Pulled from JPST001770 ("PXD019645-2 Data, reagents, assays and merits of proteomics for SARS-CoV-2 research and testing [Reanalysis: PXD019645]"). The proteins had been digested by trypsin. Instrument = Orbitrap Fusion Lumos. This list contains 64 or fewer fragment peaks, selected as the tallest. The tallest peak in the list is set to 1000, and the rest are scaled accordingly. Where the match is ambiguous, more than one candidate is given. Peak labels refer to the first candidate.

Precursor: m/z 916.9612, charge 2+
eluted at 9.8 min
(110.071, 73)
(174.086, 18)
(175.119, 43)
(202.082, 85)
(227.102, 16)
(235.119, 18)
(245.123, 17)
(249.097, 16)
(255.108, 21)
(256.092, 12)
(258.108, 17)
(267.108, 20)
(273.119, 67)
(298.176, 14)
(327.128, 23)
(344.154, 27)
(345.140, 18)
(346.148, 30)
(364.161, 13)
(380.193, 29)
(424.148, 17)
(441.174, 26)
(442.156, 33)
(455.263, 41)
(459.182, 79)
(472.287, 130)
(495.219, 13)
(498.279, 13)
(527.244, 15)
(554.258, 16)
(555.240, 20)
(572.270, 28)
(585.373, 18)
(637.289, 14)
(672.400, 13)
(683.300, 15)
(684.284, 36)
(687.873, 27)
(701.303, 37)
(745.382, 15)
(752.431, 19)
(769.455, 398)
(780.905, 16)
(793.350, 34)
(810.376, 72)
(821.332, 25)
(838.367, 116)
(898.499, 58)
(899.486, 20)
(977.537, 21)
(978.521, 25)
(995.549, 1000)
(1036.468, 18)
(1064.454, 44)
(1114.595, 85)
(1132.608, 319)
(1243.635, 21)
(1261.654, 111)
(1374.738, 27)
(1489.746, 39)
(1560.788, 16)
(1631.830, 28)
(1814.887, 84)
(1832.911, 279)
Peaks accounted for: 110.071: H immonium; 174.086: a2; 175.119: y1; 202.082: b2; 227.102: int PE; 235.119: int HP; 245.123: a3; 249.097: int EH-H2O; 255.108: b3-H2O; 256.092: b3-NH3; 258.108: int AAD; 267.108: int EH; 273.119: b3; 298.176: int PSL; 327.128: b4-NH3; 344.154: b4; 345.140: int SAAD; 346.148: int EHP-H2O; 364.161: int EHP; 380.193: int LEH; 441.174: b5-H2O; 442.156: b5-NH3; 455.263: y4-NH3; 459.182: b5; 472.287: y4; 495.219: int DLEH; 498.279: y9++; 554.258: b6-H2O; 555.240: b6-NH3; 572.270: b6; 585.373: y5; 672.400: y6; 683.300: b7-H2O; 684.284: b7-NH3; 687.873: y12++; 701.303: b7; 745.382: y13++; 752.431: y7-NH3; 769.455: y7; 780.905: y14++; 810.376: a8; 821.332: b8-NH3; 838.367: b8; 898.499: y8; 977.537: y9-H2O; 978.521: y9-NH3; 995.549: y9; 1036.468: a10; 1064.454: b10; 1114.595: y10-H2O; 1132.608: y10; 1243.635: y11-H2O; 1261.654: y11; 1374.738: y12; 1489.746: y13; 1560.788: y14; 1631.830: y15; 1832.911: precursor
Proposed sequence: NSAADLEHPEPSLPLSR, confident, 99%
Mods: none
Formula: C78H125N23O28
Theoretical neutral mass: 1831.9064 Da
Mass error: +0.8 ppm
Bonds covered: 13 of 16
Precursor neutral mass: 1831.908 Da
Order not shown by the fragments: N1-S2, P14-S16